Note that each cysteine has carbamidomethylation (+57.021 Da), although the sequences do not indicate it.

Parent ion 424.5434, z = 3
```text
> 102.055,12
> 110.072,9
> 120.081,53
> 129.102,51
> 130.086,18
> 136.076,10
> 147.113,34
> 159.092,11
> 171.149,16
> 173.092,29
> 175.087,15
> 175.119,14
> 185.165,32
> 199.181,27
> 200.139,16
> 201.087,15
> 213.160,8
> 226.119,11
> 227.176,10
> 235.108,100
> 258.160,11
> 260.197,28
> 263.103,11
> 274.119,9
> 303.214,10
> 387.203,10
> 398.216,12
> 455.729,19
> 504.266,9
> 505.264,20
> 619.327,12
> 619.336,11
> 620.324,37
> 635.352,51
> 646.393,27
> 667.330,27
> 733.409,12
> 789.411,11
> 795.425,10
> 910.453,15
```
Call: DFVDKYDELK, almost certain
Formula: C58H86N12O20
Mass error: +0.2 ppm
Bonds covered: 7 of 9
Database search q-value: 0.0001
Source protein: E3 ubiquitin-protein ligase RNF213 (Rnf213, E9Q555)
Neutral mass: 1270.608 Da
Stretches of unproven order: D1-F2, D7-E8
Assigned peaks:
* 147.11 = y1
* 260.20 = y2
* 504.27 = y4
* 667.33 = y5
* 795.43 = y6
* 398.22 = y6(2+)
* 910.45 = y7
* 455.73 = y7(2+)
* 505.26 = y8(2+)
* 263.10 = b2
* 129.10 = y1-H2O
* 130.09 = y1-NH3
* 235.11 = a2
* 102.06 = immonium E
* 120.08 = immonium F
* 136.08 = immonium Y

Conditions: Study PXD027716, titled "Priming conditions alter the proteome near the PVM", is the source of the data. This sample is of Mus musculus origin. Experimental condition: strain: T. gondii ME49 expressing GFP and luciferase; material: bone marrow-derived dendritic cells; treatment: Toxoplasma gondii infection; time: 2 h post-infection. The proteins underwent trypsin digestion. MS instrument: Q Exactive HF | fragmentation: HCD.